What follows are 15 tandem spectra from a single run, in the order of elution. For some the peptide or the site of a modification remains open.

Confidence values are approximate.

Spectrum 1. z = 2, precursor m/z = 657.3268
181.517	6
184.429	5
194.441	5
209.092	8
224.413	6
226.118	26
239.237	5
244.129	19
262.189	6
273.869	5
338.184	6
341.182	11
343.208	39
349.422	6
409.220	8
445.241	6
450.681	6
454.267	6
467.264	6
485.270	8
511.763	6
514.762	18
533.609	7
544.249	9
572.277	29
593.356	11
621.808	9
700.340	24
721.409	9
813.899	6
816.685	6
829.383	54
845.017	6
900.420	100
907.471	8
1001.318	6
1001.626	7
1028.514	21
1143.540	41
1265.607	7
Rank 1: AVDKAEQYAYR, probability 99%
Labelled peaks: 244.129 (internal DK), 338.184 (y2), 409.220 (y3), 467.264 (b5-H2O), 485.270 (b5), 514.762 (y8++), 572.277 (y4), 621.808 (y10++), 700.340 (y5), 829.383 (y6), 900.420 (y7), 1028.514 (y8), 1143.540 (y9)

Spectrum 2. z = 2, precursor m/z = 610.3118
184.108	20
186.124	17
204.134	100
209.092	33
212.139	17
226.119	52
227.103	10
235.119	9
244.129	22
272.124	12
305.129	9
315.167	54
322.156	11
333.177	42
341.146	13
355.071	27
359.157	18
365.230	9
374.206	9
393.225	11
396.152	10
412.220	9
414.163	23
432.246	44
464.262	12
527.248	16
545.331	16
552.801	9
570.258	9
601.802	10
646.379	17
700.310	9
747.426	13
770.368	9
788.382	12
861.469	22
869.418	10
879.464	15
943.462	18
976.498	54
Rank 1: DKDNTTIVEGK, probability 99%
Labelled peaks: 186.124 (y2-H2O), 204.134 (y2), 226.119 (b2-H2O), 227.103 (b2-NH3), 244.129 (b2), 315.167 (y3-H2O), 333.177 (y3), 341.146 (b3-H2O), 359.157 (b3), 432.246 (y4), 545.331 (y5), 552.801 (y10++), 601.802 (p-NH3++), 646.379 (y6), 747.426 (y7), 770.368 (b7-H2O), 788.382 (b7), 861.469 (y8), 976.498 (y9)

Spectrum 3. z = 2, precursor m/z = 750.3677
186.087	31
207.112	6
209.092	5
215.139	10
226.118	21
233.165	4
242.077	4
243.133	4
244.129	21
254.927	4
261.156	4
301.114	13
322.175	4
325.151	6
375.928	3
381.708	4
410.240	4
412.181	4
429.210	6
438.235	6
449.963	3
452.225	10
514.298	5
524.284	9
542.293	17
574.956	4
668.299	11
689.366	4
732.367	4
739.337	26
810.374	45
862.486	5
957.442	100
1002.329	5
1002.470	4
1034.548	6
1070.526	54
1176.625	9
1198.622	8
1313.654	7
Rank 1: NADKLFAASENYR with an M+1 precursor, probability 99%
Labelled peaks: 186.087 (b2), 244.129 (internal DK), 301.114 (b3), 412.181 (b4-NH3), 429.210 (b4), 452.225 (y3), 514.298 (a5), 524.284 (b5-H2O), 542.293 (b5), 668.299 (y5), 689.366 (b6), 739.337 (y6), 810.374 (y7), 957.442 (y8), 1070.526 (y9), 1198.622 (y10), 1313.654 (y11)

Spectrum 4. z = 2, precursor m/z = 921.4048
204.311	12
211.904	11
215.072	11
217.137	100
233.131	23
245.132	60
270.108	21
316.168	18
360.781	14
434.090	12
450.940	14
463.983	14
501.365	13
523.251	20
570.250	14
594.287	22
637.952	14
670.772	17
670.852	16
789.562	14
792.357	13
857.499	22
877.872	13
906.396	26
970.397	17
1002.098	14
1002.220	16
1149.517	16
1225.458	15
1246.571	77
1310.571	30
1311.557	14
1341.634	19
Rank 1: MIATDPGSVNDM(ox)ASW(diox)AK, probability 35%; anything else, probability 65%
Labelled peaks: 217.137 (a2), 245.132 (b2), 270.108 (internal DPG), 316.168 (b3), 523.251 (y4), 570.250 (internal PGSVND), 594.287 (y5), 792.357 (y7-CH4SO), 906.396 (y8-CH4SO), 970.397 (y8), 1149.517 (y11-CH4SO), 1246.571 (y12-CH4SO), 1310.571 (y12)

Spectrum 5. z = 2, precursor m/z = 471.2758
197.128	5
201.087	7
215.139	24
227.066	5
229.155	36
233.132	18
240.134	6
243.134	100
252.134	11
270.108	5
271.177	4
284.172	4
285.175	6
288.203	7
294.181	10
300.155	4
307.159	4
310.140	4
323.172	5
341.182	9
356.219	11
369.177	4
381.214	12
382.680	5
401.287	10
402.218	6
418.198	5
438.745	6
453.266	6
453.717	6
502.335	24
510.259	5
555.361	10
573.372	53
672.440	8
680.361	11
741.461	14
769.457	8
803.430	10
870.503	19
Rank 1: AES(-h2o)VATLLR, probability 90%
Labelled peaks: 201.087 (b2), 240.134 (internal S(-h2o)VA), 270.108 (b3), 271.177 (y2-NH3), 288.203 (y2), 341.182 (a4), 369.177 (b4), 401.287 (y3), 502.335 (y4), 555.361 (y5-H2O), 573.372 (y5), 672.440 (y6), 741.461 (y7), 870.503 (y8)

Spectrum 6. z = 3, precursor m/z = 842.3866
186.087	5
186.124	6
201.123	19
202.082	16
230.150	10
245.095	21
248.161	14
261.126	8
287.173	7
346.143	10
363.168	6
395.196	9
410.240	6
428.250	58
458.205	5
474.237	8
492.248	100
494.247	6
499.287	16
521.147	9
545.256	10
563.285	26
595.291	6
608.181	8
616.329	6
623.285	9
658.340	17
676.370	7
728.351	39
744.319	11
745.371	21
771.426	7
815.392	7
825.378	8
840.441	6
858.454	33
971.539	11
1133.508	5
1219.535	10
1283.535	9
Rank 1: no peptide assigned

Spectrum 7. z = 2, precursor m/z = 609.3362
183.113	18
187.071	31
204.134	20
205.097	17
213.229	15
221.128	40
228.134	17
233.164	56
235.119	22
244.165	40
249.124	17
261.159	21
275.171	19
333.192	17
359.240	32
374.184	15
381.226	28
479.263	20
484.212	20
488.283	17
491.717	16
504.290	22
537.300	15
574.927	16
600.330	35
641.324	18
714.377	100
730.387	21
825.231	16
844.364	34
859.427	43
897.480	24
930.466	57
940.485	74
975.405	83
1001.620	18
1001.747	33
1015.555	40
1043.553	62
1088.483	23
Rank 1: LFSRPEEALR, probability 99%
Labelled peaks: 233.164 (a2), 261.159 (b2), 359.240 (y3), 479.263 (y8++), 488.283 (y4), 504.290 (b4), 600.330 (p-H2O++), 714.377 (y6), 730.387 (b6), 859.427 (b7), 930.466 (b8), 940.485 (y8-NH3), 1015.555 (a9), 1043.553 (b9)

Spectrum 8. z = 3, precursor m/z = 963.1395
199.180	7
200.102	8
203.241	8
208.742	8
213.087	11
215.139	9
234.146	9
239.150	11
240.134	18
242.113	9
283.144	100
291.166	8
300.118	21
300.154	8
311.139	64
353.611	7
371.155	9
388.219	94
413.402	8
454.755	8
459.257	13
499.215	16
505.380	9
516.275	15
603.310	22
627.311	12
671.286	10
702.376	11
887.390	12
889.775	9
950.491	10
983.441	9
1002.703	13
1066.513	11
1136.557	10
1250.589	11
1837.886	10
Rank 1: YFLPDSAQKPMSGTINADFTVSGAPGSK with an M+1 precursor, probability 90%
Labelled peaks: 200.102 (internal AQ), 213.087 (internal PD), 215.139 (internal TI), 234.146 (y2), 242.113 (internal PGS), 283.144 (a2), 291.166 (y3), 300.118 (internal PDS), 311.139 (b2), 371.155 (internal PDSA), 388.219 (y4), 459.257 (y5), 499.215 (internal PDSAQ), 516.275 (y6), 603.310 (y7), 627.311 (internal PDSAQK), 702.376 (y8), 950.491 (y10), 1136.557 (y12), 1250.589 (y13)

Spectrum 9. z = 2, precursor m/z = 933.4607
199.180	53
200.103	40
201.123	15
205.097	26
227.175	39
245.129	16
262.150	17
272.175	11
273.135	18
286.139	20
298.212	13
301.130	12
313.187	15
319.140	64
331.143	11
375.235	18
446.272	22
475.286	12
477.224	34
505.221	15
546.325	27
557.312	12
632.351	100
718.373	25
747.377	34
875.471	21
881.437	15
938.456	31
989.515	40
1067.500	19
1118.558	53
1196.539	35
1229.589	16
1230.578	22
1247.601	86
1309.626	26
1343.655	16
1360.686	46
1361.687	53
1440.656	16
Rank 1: FGNWLEENKDWALSR with an M+1 precursor, probability 90%
Labelled peaks: 201.123 (internal LS), 205.097 (b2), 262.150 (y2), 301.130 (b3-H2O), 319.140 (b3), 375.235 (y3), 446.272 (y4), 477.224 (a4), 505.221 (b4), 632.351 (y5), 747.377 (y6), 875.471 (y7), 989.515 (y8), 1118.558 (y9), 1229.589 (y10-H2O), 1230.578 (y10-NH3), 1247.601 (y10), 1343.655 (y11-NH3), 1360.686 (y11), 1361.687 (y11 M+1)

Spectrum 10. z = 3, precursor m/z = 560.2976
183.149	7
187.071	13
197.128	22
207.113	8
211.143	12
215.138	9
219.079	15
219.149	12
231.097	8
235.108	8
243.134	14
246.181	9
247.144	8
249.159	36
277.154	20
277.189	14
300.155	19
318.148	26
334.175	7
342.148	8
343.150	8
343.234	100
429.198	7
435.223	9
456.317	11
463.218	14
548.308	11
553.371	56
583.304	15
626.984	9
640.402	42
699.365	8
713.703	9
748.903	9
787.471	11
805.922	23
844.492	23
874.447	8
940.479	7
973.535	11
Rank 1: YLGEIEEGFSPLPVK with an M+1 precursor, probability 99%
Labelled peaks: 183.149 (internal PL-CO), 187.071 (internal GE), 197.128 (internal PV), 207.113 (internal FS-CO), 211.143 (internal PL), 215.138 (internal EI-CO), 235.108 (internal FS), 243.134 (internal EI), 246.181 (y2), 249.159 (a2), 277.154 (b2), 277.189 (y5++), 300.155 (internal LGE), 334.175 (b3), 343.234 (y3), 429.198 (internal GEIE), 435.223 (a4), 456.317 (y4), 463.218 (b4), 553.371 (y5), 640.402 (y6), 748.903 (y14-H2O++), 787.471 (y7), 844.492 (y8), 973.535 (y9)

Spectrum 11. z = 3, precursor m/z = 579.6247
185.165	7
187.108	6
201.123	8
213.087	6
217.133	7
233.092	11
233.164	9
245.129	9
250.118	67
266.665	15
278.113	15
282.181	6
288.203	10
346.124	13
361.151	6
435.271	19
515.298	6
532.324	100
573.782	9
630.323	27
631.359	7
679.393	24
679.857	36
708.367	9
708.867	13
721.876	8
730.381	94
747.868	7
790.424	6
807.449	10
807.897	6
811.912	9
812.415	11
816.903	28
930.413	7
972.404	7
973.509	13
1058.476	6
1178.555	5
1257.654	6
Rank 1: NYTVITSEQFPFIR plus a sodium ion in place of a proton (+21.982 Da), site not determined, probability 90%
Labelled peaks: 201.123 (internal TV), 217.133 (internal FP-CO), 245.129 (internal FP), 250.118 (a2), 266.665 (y4++), 278.113 (b2), 288.203 (y2), 361.151 (b3-H2O), 435.271 (y3), 515.298 (y4-NH3), 532.324 (y4), 573.782 (y9++), 630.323 (y10++), 679.393 (y5), 679.857 (y11++), 730.381 (y12++), 790.424 (y6-NH3), 807.449 (y6), 811.912 (y13++), 812.415 (y13++ M+1), 930.413 (b8), 1058.476 (b9)

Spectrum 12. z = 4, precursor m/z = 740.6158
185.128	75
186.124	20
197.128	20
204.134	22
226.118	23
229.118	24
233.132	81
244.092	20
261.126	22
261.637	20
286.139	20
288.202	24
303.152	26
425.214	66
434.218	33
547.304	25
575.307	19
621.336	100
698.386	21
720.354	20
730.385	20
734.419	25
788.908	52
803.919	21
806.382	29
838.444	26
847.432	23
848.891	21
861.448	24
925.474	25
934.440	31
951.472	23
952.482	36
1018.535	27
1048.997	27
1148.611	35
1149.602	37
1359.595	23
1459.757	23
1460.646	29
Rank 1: HSTVPVIETGAGIVHTYFDQSGDLAMGR with an M+1 precursor, probability 90%
Labelled peaks: 261.637 (b5++), 286.139 (internal GDL), 425.214 (b4), 434.218 (y4), 547.304 (y5), 621.336 (b6), 734.419 (b7), 806.382 (y8), 848.891 (y15++), 934.440 (y9), 1359.595 (y12), 1460.646 (y13)

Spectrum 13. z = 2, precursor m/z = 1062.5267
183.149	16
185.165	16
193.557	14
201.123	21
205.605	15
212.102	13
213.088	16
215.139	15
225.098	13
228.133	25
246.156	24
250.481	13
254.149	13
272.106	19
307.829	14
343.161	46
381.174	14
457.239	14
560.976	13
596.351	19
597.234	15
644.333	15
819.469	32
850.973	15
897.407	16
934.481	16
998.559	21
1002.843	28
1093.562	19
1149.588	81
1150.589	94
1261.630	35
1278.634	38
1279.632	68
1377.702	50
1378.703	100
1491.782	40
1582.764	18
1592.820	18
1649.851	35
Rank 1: LNDMGTIVEGSADELFAIAR with an M+2 precursor, probability 90%
Labelled peaks: 228.133 (b2), 246.156 (y2), 343.161 (b3), 819.469 (y7), 1149.588 (y11), 1150.589 (y11 M+1), 1278.634 (y12), 1279.632 (y12 M+1), 1377.702 (y13), 1378.703 (y13 M+1)

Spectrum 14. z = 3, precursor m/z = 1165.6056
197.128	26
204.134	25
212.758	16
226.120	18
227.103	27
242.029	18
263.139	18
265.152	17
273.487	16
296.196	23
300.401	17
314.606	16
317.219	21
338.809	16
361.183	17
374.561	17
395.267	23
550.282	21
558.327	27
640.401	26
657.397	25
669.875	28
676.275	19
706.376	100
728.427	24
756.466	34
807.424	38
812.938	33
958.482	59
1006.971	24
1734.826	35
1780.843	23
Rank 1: VKADLLVLATGM(ox)VSNMVPDGMSVNNLTPEYIGK with an M+2 precursor, probability 30%; VKADLLVLATGMVSNM(ox)VPDGMSVNNLTPEYIGK with an M+2 precursor, probability 25%; anything else, probability 45%
Labelled peaks, taking the likeliest candidate: 204.134 (y2), 317.219 (y3), 640.401 (b6), 706.376 (y6), 807.424 (y7), 1734.826 (y16)

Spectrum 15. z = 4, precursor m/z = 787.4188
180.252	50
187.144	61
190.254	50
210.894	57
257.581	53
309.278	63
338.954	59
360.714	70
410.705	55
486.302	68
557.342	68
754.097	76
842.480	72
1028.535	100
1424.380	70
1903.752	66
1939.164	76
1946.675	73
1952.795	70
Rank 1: KNYHLFQPLLYQVAM(ox)AALGEGDIATPLR with an M+1 precursor, probability 55%; anything else, probability 45%
Labelled peaks: 486.302 (y4), 557.342 (y5), 842.480 (y8), 1028.535 (b8)

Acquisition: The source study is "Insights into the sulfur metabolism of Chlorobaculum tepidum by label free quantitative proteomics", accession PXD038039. Sampled organism(s): Chlorobaculum tepidum TLS. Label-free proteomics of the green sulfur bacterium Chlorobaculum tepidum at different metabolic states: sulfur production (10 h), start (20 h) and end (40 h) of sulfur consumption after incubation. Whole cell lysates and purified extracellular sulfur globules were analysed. The sample: material: whole cell lysate; time: 20 hours post incubation. For digestion, trypsin was used. Ion dissociation was performed by HCD.